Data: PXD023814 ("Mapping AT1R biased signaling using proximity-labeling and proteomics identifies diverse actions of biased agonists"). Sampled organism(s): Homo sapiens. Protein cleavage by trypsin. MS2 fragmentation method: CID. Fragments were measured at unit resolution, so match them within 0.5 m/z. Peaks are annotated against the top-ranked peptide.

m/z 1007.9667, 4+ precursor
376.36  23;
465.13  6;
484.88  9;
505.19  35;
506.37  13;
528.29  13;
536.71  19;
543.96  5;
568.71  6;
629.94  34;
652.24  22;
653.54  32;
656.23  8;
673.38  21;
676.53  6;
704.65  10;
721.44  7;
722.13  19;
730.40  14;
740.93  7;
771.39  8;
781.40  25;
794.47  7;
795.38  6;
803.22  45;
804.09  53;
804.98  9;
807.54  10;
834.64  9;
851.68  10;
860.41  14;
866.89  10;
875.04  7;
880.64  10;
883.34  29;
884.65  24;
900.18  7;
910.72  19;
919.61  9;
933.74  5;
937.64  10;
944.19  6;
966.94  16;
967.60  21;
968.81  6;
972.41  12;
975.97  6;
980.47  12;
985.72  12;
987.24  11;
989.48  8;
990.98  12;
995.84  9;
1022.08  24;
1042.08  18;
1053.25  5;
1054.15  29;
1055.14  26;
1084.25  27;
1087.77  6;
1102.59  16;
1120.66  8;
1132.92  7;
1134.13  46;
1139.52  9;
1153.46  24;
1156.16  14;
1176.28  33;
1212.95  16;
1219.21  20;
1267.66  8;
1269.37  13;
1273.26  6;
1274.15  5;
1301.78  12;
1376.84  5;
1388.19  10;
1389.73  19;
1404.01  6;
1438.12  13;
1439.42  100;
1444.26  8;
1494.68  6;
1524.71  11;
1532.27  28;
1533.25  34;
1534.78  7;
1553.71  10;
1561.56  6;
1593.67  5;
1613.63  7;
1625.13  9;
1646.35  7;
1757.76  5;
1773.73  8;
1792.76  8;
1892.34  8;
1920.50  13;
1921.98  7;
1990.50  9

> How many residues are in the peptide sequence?
29 residues.

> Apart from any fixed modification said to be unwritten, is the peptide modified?
Yes. Present: a TMT 6/10/11-plex tag on the N-terminus, oxidation on M11, carbamidomethylation on C12, carbamidomethylation on C16 and a TMT 6/10/11-plex tag on K29.

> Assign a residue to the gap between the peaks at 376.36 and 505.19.
Observed difference: 128.83. Matching residue: glutamate (E). Residue mass: 129.04.

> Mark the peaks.
b11++ at 803.22, y2+ at 505.19, b8++ at 629.94, b12++ at 883.34, y16++ at 1084.25, y4+ at 781.40, y7+ at 1153.46, y1+ at 376.36, y3+ at 652.24, b9++ at 673.38, y6+ at 967.60, b7++ at 536.71, y18++ at 1212.95, y2+ isotope at 506.37, b25++ at 1625.13

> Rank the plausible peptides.
[+229.1629]-RVETNQDWSLM[+15.9949]C[+57.0215]PNEC[+57.0215]PGLDEVWGEEFEK[+229.1629] (prob. 0.98)

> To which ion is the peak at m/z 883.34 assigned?
m/z 883.34 corresponds to b12++, i.e. the first 12 residues (RVETNQDWSLMC), charge 2+.

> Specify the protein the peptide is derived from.
Ribonucleoside-diphosphate reductase large subunit (RRM1, P23921), residues 341 to 369.

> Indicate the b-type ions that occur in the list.
b7, b8, b9, b11, b12 and b25.